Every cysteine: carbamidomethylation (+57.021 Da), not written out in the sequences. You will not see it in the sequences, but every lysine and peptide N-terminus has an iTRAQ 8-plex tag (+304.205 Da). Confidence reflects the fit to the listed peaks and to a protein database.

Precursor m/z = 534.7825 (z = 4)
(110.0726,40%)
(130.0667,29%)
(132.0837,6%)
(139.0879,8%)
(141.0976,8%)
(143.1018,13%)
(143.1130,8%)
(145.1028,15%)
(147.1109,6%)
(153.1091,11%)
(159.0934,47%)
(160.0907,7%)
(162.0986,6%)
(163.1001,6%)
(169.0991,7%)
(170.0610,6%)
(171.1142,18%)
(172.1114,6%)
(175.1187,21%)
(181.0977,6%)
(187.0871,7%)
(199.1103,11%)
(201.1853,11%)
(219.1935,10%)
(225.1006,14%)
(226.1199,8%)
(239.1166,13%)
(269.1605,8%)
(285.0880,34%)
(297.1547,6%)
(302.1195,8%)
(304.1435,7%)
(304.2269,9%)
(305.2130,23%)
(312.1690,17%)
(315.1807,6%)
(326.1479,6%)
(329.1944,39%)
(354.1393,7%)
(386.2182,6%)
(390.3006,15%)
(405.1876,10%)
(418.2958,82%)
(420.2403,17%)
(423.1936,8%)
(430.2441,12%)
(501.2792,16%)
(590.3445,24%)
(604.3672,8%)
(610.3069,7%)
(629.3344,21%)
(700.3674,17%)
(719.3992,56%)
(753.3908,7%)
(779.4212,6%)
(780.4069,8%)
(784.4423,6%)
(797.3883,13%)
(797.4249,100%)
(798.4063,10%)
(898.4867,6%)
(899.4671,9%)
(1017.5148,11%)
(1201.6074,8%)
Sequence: IWDPTPSHTPAGAATPGR, probability 99%
Modifications: only the fixed ones
Formula: C88[13C]7H146N27[15N]O28
Share of listed intensity explained: 58%
Protein match: Splicing factor 3b subunit 1 (SF3B1, A0ABI7YAB4)
Residues: 267-284
Observed mass: 2135.101 Da
Order not shown by the fragments: P4-T5, P6-H8, G12-A13, P16-G17
Explained peaks:
ion	m/z
imm H	110.0726
imm W	159.0934
y1	175.1187
internal-PAG	226.1199
internal-PAGA	297.1547
intact tag	305.2130
y3-NH3	312.1690
internal-SHT	326.1479
y3	329.1944
a1	390.3006
b1	418.2958
y4	430.2441
y5	501.2792
b2	604.3672
y13 2+	610.3069
y7	629.3344
y8	700.3674
b3	719.3992
y9-H2O	779.4212
y9-NH3	780.4069
y9	797.4249
y10	898.4867
y11-H2O	1017.5148
y13-H2O	1201.6074

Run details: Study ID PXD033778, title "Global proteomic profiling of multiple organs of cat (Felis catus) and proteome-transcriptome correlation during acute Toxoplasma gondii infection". The sample under study is from Felis catus. Experimental condition: time: 7 days post-infection. Digested with trypsin. Data acquired on TripleTOF 5600.